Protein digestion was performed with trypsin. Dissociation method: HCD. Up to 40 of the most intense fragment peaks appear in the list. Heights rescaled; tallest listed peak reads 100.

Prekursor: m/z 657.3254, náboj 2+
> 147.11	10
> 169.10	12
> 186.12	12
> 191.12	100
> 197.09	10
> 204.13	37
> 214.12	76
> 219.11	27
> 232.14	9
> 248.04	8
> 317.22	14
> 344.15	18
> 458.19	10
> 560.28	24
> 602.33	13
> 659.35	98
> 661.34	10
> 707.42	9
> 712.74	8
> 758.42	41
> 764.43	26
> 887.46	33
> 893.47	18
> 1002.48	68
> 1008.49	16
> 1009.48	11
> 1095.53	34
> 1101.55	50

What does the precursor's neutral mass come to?
It comes to 1312.636 Da, via (m/z − 1.00728) × 2.

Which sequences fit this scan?
AFSDEGYNLLGK
Match probability: 0.99

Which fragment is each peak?
147.11 -> y1 | 186.12 -> y2-H2O | 191.12 -> a2 | 204.13 -> y2 | 219.11 -> b2 | 317.22 -> y3 | 764.43 -> y7 | 893.47 -> y8 | 1008.49 -> y9 | 1095.53 -> y10

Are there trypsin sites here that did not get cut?
Missed cleavages: none.

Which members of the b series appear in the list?
b2.